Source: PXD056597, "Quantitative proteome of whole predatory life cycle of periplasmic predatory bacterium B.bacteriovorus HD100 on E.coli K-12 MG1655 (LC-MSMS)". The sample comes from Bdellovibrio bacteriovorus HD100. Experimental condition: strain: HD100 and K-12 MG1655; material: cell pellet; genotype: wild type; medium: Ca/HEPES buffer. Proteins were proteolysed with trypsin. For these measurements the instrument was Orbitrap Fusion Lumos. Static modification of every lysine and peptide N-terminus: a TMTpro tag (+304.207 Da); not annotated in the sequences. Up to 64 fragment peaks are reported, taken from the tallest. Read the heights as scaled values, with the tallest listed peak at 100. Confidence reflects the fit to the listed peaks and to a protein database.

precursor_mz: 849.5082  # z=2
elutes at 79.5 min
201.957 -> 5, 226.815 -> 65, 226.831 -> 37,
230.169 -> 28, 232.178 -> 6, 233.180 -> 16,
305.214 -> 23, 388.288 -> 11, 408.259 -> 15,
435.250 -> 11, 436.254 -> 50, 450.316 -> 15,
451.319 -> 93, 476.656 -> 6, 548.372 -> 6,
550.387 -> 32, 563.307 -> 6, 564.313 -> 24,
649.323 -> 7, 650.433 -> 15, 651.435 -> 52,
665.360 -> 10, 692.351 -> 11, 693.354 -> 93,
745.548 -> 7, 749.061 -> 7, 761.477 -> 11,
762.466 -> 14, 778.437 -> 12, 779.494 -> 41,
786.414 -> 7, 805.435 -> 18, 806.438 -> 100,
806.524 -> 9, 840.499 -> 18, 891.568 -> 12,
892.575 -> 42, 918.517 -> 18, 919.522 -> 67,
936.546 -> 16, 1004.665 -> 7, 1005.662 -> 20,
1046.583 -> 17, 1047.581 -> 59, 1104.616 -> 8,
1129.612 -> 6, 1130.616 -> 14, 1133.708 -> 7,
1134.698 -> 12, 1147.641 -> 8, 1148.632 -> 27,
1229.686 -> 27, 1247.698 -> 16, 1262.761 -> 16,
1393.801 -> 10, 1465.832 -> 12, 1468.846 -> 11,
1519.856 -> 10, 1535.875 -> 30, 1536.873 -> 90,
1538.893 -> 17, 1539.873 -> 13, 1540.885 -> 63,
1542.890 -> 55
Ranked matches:
- MQEILQTVK, 99%
Formula: C63[13C]14H134N14[15N]4O21S
Monoisotopic mass: 1697.0043 Da
Mass error: -1.4 ppm
Matched intensity: 55%
Protein match: Xaa-Pro aminopeptidase (pepP, Q6MR92)
Position in protein: 142-150
Taxon: Bdellovibrio bacteriovorus
Measured neutral mass: 1697.002 Da
Residues whose order the peaks leave open: none
Marked peaks: 305.214 tag ion, 408.259 a1, 436.254 b1, 451.319 y1, 550.387 y2, 564.313 b2, 651.435 y3, 665.360 a3, 693.354 b3, 761.477 y4-H2O, 762.466 y4-NH3, 779.494 y4, 806.438 b4, 840.499 parent-H2O++, 892.575 y5, 919.522 b5, 1005.662 y6, 1047.581 b6, 1130.616 b7-H2O, 1134.698 y7, 1148.632 b7, 1229.686 b8-H2O, 1247.698 b8, 1262.761 y8